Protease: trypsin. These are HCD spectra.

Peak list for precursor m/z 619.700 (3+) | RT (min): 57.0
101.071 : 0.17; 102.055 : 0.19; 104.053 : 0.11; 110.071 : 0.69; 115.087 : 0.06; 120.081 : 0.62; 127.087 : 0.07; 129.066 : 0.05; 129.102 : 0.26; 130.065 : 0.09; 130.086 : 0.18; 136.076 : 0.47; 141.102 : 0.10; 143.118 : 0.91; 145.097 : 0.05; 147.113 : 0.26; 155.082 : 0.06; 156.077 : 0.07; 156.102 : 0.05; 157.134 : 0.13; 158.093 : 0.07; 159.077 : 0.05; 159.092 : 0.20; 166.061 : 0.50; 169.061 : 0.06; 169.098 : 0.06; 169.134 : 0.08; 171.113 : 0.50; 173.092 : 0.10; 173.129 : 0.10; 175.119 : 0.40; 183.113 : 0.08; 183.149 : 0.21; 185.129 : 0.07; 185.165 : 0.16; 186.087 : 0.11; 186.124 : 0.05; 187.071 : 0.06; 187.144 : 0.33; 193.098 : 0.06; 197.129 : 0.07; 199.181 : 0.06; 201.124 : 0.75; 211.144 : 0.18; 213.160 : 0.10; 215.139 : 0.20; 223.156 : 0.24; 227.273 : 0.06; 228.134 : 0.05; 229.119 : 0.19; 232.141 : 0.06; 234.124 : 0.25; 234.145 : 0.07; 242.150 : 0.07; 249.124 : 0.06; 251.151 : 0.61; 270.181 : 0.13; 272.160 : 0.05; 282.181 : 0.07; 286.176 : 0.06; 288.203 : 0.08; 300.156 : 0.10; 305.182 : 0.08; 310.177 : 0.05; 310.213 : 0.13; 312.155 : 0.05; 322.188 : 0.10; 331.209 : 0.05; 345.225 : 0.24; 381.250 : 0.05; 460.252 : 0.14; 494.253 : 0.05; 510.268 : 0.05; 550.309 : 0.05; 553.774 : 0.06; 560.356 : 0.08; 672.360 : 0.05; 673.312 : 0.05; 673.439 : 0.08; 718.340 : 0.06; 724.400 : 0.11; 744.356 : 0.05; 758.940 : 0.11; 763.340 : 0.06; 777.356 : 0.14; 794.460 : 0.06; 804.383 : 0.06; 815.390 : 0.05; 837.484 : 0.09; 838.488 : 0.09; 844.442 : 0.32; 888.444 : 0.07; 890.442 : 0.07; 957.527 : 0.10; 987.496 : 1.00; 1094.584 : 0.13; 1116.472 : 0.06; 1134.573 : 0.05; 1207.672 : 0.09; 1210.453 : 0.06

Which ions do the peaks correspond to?
147.113 = y1 | 234.145 = y2 | 305.182 = y3 | 844.442 = y8 | 957.527 = y9 | 1094.584 = y10 | 1207.672 = y11 | 758.940 = y14^2+ | 794.460 = y15^2+ | 171.113 = b2 | 270.181 = b3 | 129.102 = y1-18 | 130.086 = y1-17 | 201.124 = y4-17^2+ | 143.118 = a2 | 272.160 = IAS internal | 282.181 = APL internal | 310.213 = PLV internal | 381.250 = VAPL internal | 560.356 = PLVLH internal | 673.439 = PLVLHL internal | 102.055 = immonium E | 110.071 = immonium H

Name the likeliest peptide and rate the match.
1. AVVAPLVLHLPAEEIASK: 99%

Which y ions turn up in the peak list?
y1, y2, y3, y8, y9, y10, y11, y14 and y15.

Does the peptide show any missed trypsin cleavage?
Count: 0.